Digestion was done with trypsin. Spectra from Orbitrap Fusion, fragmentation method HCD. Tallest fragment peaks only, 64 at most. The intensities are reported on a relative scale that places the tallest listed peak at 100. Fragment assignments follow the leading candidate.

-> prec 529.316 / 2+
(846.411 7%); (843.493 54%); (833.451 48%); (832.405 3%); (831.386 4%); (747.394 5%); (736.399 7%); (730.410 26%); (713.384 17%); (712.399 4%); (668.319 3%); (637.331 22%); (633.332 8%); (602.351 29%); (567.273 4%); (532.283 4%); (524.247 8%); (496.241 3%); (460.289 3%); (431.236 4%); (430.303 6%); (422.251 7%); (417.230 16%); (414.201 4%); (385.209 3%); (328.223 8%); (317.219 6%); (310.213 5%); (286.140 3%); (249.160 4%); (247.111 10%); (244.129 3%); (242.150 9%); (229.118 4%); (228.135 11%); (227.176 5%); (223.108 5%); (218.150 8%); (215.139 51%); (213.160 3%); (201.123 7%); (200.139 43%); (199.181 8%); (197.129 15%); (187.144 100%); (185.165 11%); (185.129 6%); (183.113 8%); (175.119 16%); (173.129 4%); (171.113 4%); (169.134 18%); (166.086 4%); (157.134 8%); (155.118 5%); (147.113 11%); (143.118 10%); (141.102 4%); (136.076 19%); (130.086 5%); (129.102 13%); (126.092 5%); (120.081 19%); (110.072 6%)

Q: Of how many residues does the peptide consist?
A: Peptide length = 10 residues.

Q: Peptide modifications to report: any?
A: No modification to report.

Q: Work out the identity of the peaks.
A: 147.113 [y1], 218.150 [y2], 317.219 [y3], 430.303 [y4], 602.351 [y6], 730.410 [y7], 843.493 [y8], 422.251 [y8++], 215.139 [b2], 328.223 [b3], 129.102 [y1-H2O], 130.086 [y1-NH3], 200.139 [y2-H2O], 201.123 [y2-NH3], 712.399 [y7-H2O], 713.384 [y7-NH3], 197.129 [b2-H2O], 310.213 [b3-H2O], 187.144 [a2], 143.118 [int(VA-CO)], 171.113 [int(VA)], 185.165 [int(LV-CO)], 199.181 [int(LL-CO)], 213.160 [int(LV)], 227.176 [int(LL)], 229.118 [int(DL)], 242.150 [int(LQ)], 286.140 [int(GDL)], 385.209 [int(GDLV)], 414.201 [int(LQGD)]

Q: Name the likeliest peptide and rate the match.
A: TLLQGDLVAK (confidence 99%)

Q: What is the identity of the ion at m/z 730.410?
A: m/z 730.410 is labelled y7, which refers to the last 7 residues (QGDLVAK), charge 1+.

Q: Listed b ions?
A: b2 and b3.

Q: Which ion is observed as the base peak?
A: That's a2 at m/z 187.144, in other words the first 2 residues (TL), charge 1+, minus CO.

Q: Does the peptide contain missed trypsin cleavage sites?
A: None were missed.